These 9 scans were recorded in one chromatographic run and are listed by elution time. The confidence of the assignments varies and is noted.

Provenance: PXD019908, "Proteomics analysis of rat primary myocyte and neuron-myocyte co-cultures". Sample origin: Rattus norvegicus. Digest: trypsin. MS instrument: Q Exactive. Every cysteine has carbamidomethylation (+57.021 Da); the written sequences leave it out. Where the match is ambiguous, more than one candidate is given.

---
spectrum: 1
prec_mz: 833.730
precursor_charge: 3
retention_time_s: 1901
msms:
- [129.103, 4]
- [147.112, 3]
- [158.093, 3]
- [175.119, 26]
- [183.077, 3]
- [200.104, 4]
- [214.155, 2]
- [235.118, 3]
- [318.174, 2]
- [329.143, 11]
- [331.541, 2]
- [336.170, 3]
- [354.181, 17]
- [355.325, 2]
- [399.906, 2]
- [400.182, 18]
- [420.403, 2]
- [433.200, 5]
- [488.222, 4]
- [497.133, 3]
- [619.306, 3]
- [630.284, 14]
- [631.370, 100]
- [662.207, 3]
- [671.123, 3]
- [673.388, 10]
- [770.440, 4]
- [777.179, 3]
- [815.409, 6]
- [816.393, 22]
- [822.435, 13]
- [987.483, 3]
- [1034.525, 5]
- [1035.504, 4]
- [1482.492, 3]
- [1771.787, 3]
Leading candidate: unassigned

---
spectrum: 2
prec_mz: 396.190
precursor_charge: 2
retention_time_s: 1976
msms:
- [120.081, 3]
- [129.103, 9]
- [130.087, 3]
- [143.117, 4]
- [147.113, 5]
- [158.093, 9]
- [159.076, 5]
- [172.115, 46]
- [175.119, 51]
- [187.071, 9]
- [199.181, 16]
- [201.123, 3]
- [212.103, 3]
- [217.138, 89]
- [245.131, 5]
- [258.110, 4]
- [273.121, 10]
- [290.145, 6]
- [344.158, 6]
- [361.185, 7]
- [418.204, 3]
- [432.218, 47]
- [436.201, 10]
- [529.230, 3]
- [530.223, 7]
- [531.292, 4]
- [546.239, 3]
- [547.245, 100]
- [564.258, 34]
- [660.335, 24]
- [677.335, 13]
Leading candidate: MIGAEDR
Confidence: moderate, 70%
Close rivals: none close
Peak annotations: y(1) at 175.119, y(2) at 290.145, y(5) at 547.245, y(6) at 660.335, b(2) at 245.131, y(1)-NH3 at 158.093, y(2)-NH3 at 273.121, y(5)-H2O at 529.230, y(5)-NH3 at 530.223, a(2) at 217.138, int GAE at 258.110

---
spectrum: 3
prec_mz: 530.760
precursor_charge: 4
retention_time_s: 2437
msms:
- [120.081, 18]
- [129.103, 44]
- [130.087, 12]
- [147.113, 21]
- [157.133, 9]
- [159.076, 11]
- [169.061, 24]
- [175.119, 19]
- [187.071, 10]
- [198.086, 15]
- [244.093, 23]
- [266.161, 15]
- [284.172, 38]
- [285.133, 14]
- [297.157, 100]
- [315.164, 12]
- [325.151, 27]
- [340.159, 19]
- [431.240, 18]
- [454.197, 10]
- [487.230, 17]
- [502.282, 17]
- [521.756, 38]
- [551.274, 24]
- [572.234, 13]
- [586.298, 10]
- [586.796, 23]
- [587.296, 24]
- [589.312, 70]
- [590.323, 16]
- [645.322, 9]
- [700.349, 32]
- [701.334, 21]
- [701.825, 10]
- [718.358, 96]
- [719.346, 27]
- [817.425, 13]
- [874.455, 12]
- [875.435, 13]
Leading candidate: unknown

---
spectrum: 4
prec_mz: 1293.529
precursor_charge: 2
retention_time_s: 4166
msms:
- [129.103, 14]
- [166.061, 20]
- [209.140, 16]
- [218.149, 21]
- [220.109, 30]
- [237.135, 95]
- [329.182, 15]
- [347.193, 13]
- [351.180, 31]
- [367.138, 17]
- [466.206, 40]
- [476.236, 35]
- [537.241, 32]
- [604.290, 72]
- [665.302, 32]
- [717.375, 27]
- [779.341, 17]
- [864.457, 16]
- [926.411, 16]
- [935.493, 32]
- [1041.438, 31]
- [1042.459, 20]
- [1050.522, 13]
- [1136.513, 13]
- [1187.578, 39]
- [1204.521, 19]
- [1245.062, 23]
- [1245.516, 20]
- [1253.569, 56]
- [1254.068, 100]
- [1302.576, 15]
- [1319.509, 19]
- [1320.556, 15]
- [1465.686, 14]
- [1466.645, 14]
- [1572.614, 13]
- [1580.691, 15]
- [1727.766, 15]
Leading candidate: none found

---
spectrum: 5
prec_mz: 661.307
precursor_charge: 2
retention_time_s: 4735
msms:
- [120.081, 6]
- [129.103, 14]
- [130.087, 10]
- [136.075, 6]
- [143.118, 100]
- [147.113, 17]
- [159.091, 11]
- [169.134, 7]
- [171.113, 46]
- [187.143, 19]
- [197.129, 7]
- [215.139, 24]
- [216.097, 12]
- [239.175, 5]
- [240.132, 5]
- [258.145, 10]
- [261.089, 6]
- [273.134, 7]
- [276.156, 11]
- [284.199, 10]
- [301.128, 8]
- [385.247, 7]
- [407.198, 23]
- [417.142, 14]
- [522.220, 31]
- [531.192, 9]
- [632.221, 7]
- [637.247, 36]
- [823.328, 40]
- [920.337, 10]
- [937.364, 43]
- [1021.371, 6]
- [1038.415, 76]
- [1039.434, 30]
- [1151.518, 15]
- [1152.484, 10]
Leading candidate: none found

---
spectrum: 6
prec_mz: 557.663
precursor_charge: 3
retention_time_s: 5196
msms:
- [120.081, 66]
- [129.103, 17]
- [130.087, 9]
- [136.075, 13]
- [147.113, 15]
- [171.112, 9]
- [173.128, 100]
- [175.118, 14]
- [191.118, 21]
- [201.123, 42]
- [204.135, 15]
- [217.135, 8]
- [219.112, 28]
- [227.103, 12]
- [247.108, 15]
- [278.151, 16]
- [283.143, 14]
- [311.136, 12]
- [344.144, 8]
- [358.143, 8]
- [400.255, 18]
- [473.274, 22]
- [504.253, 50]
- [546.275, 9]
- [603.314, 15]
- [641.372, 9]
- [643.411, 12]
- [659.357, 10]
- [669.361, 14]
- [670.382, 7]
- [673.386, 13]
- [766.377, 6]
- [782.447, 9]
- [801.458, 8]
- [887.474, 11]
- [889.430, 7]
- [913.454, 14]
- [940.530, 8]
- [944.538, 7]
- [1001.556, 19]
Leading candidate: not identified

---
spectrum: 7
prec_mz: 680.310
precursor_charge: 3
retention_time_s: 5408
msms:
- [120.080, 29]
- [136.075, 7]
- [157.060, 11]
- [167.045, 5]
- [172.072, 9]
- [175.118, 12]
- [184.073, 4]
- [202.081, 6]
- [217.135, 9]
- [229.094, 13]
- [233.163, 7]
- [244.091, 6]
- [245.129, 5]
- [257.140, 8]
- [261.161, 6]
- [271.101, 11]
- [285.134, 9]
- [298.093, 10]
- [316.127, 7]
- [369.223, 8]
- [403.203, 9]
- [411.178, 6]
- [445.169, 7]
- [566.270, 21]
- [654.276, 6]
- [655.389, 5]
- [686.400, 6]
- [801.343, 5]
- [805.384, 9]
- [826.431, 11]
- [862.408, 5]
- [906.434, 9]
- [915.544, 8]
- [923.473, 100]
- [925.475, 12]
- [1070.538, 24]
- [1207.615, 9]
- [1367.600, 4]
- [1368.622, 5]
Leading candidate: unassigned

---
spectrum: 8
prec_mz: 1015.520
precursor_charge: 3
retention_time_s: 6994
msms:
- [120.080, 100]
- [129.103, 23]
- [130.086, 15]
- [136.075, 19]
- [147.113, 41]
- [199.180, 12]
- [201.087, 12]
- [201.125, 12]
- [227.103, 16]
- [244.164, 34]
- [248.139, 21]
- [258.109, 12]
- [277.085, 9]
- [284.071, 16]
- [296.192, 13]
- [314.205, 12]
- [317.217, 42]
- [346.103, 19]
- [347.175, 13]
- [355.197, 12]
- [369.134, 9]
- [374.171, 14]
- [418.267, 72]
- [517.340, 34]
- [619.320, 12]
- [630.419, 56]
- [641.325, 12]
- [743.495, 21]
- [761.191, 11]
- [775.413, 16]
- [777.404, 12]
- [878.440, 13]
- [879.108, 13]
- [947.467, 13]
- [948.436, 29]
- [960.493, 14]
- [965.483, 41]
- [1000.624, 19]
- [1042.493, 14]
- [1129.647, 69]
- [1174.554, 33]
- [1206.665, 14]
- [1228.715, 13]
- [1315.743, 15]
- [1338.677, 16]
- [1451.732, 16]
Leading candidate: none found

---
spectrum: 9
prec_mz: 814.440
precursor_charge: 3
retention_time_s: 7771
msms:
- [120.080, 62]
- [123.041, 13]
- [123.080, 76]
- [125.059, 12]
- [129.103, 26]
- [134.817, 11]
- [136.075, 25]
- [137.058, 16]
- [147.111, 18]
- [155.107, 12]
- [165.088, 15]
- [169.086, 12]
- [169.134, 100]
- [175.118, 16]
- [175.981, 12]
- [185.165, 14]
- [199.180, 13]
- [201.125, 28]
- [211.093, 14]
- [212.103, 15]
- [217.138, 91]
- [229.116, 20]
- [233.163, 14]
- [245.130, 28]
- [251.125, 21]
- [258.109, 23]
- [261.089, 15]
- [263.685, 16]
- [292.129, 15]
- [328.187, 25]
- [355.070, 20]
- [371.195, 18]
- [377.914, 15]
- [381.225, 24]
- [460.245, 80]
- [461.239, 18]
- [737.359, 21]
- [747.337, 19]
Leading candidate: no peptide assigned